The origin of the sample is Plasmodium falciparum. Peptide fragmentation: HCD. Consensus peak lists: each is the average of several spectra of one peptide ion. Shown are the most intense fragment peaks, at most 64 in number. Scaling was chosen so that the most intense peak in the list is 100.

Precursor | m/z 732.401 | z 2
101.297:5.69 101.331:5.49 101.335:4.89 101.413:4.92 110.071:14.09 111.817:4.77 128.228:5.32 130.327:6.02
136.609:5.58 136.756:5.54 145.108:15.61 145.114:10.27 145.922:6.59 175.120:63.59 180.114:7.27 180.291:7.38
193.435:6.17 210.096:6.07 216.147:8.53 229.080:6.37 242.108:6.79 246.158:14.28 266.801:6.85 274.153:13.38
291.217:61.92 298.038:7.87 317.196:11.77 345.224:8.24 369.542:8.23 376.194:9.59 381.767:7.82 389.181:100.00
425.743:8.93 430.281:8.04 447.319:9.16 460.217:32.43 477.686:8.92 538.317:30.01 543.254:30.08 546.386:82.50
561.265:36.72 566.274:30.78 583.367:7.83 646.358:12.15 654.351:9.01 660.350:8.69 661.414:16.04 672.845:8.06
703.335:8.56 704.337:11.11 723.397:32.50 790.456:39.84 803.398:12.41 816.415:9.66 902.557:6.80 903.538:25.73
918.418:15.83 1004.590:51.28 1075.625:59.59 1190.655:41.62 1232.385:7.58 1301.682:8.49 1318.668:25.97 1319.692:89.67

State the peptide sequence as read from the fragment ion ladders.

At charge 2+, a precursor m/z of 732.401 gives a neutral mass of 1462.787 Da.

In the y series, reading runs from the C-terminus and begins at water plus a proton (19.018):
y1 175.120: +156.102 = R
y2 447.319: +272.199 = K(+144.10)
y3 546.386: +99.067 = V
y4 661.414: +115.028 = D
y5 790.456: +129.042 = E
y6 903.538: +113.082 = L/I
y7 1004.590: +101.052 = T
y8 1075.625: +71.035 = A
y9 1190.655: +115.030 = D
From the end of the y ladder to the whole peptide (MH+): 273.14 = E with the terminal +144.10

Beginning at a proton (1.007), read the b ions from the N-terminus:
b1 274.153: +273.146 = E with the terminal +144.10
b2 389.181: +115.028 = D
b3 460.217: +71.036 = A
b4 561.265: +101.048 = T
b6 803.398: +242.133 = maybe E + L/I; order not shown
b7 918.418: +115.020 = D
End of the b ladder to MH+ - H2O: 527.37 = an unassigned stretch

The peptide that matches is (+144.10)-EDATLEDVK(+144.10)R, with a calculated mass of 1462.787 Da. Caveat: nothing in these steps tells L from I.

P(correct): 0.99
Peak labels: whole tag 145.108 | y_1 175.120 | a_1 246.158 | b_1 274.153 | b_2 389.181 | y_2 447.319 | b_3 460.217 | y_8++ 538.317 | b_4-H2O 543.254 | y_3 546.386 | b_4 561.265 | y_4 661.414 | parent-H2O++ 723.397 | y_5 790.456 | b_6 803.398 | y_6 903.538 | b_7 918.418 | y_7 1004.590 | y_8 1075.625 | y_9 1190.655